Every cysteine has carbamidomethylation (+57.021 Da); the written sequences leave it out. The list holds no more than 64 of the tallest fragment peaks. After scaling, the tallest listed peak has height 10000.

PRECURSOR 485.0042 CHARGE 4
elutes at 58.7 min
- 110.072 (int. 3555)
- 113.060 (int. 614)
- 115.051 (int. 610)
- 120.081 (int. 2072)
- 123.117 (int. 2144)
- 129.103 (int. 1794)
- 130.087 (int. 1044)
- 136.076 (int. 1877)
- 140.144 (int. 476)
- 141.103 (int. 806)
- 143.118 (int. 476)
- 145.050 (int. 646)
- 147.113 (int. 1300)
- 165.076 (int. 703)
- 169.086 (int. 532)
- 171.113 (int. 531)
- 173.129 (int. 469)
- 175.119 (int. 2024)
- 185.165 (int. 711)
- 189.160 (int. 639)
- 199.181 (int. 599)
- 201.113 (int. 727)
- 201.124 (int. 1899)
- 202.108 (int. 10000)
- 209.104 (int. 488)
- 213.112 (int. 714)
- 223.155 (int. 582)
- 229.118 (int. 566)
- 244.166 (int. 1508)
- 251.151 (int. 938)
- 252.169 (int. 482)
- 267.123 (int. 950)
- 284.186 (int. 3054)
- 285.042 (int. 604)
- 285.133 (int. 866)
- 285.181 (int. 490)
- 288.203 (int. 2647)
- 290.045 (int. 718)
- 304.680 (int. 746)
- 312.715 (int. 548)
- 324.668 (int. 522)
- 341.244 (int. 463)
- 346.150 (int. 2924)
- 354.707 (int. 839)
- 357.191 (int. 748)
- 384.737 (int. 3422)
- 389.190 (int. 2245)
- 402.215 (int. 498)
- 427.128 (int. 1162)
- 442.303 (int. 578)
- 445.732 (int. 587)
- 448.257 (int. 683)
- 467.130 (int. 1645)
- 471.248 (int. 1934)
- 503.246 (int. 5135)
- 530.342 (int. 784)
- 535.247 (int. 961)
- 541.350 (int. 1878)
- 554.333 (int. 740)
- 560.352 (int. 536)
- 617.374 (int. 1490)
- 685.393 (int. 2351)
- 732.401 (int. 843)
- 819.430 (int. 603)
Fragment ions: 175.119 [y(1) +R], 288.203 [y(2) +I], 530.342 [y(3) +K[GG]], 617.374 [y(4) +S], 732.401 [y(5) +D], 819.430 [y(6) +S], 251.151 [b(2) +HL], 535.247 [b(4) +M[Oxidation]H], 324.668 [b(5)^2 +L], 389.190 [b(6)^2 +E], 445.732 [b(7)^2 +L], 503.246 [b(8)^2 +D], 471.248 [b(4)-64], 223.155 [a(2)], 110.072 [Imm-H]
Candidates, best first:
1. HLM[Oxidation]HLELDISDSK[GG]IR	0.99
Mods: oxidation on M3 and a diglycine remnant of ubiquitin on K13
Molecular formula: C82H137N25O27S
Theoretical neutral mass: 1935.9836 Da
Intensity explained: 29%
Measured neutral mass: 1935.988 Da
Residues whose order the peaks leave open: H1-L2, M3-H4

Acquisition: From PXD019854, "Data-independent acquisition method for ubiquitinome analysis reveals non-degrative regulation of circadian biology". The sample derives from Homo sapiens. Recorded for this sample: strain: U2OS; material: cells; treatment: MG132 (proteasome inhibitor); dose: 10 µM; time: 4 h; medium: DMEM with 10% fetal bovine serum; extract: diGly (K-ε-GG) antibody enrichment; fraction: pool P2. The proteins underwent trypsin digestion. Instrument: Q Exactive, HCD.